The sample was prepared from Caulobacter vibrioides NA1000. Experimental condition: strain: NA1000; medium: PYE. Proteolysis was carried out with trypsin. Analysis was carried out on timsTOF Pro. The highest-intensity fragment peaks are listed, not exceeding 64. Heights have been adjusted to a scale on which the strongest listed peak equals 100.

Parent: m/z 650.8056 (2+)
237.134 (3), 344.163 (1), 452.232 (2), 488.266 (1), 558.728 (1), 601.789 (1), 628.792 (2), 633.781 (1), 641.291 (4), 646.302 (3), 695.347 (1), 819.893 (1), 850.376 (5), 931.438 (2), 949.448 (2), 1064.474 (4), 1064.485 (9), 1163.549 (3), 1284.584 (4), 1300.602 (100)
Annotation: 488.27: y5, 850.38: y8, 949.45: y9, 1064.47: y10, 1163.55: y11, 237.13: b2, 931.44: y9-H2O, 1300.60: precursor
Candidate: HVDVTC[+57.0215]TGGQAR, 90%
PTMs: carbamidomethylation on C6
Elemental formula: C51H85N19O19S
Theoretical neutral mass: 1299.5990 Da
Precursor mass error: -1.8 ppm
Explained intensity: 80%
Backbone bonds with an ion: 5 of 11
Source protein: Uncharacterized protein (CCNA_03082, A0A0H3CDW3)
Location: 110-121
Organism: Caulobacter vibrioides
Precursor neutral mass: 1299.597 Da
Termini: one end was not made by the enzyme